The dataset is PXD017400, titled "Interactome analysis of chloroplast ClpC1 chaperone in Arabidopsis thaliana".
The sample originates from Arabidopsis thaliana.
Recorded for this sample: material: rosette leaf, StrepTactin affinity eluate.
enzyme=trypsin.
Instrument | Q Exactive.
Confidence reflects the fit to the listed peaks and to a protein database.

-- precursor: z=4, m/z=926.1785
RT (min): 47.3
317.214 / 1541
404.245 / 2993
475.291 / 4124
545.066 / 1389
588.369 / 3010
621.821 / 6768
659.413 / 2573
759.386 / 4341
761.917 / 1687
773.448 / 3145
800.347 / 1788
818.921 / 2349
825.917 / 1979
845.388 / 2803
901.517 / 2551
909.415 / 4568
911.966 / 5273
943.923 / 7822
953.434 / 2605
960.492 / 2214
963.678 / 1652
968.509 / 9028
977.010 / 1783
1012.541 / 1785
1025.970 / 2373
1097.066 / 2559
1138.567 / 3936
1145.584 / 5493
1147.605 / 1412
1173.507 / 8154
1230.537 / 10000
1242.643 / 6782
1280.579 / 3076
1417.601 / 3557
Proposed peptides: {"DFTNEFFEHLHTVAESYYDNPDEQNALASLGK": "strong, 90%"}
Modified residues: none
Monoisotopic mass: 3700.6594 Da
Mass error: +6.9 ppm
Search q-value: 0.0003
Order not fixed by the main ion series: D1-L10, T12-E15, S16-D19, D22-E23, L30-K32
Marked peaks: 317.21 y3 | 404.25 y4 | 475.29 y5 | 588.37 y6 | 659.41 y7 | 773.45 y8 | 901.52 y9 | 1145.58 y11 | 1242.64 y12 | 621.82 y12^2 | 1280.58 b10 | 1417.60 b11 | 909.42 b15^2 | 1173.51 b19^2 | 1230.54 b20^2 | 1012.54 y10-18 | 943.92 b16-18^2